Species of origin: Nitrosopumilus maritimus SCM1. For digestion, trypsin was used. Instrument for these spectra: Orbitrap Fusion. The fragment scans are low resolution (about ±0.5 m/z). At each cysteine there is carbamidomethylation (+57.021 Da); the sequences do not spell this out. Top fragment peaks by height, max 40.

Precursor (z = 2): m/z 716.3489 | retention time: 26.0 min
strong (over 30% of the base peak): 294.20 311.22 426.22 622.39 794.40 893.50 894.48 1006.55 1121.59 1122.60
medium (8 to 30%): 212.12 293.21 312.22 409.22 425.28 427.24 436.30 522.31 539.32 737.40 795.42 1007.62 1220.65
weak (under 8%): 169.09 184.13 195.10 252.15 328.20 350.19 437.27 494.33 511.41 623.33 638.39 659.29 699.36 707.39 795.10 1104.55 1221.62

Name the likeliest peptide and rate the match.
NPVDIVGDADFNR
Estimated confidence: confident, 99%

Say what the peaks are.
a2+: 184.13
b2-NH3+: 195.10
b2+: 212.12
b3-H2O+: 293.21
b3-NH3+: 294.20
b3+: 311.22
b4-NH3+: 409.22
b4+: 426.22
b4+ iso1: 427.24
y3+: 436.30
y3+ iso1: 437.27
a5+: 511.41
b5-NH3+: 522.31
b5+: 539.32
y5+: 622.39
y5+ iso1: 623.33
b6+: 638.39
y12++: 659.29
parent-H2O++: 707.39
y6+: 737.40
y7+: 794.40
y8+: 893.50
y8+ iso1: 894.48
y9+: 1006.55
y9+ iso1: 1007.62
y10-NH3+: 1104.55
y10+: 1121.59
y10+ iso1: 1122.60
y11+: 1220.65
y11+ iso1: 1221.62

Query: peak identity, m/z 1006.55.
The peak at m/z 1006.55 belongs to y9+, i.e. the last 9 residues (IVGDADFNR), charge 1+.

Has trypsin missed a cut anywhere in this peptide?
The peptide contains none.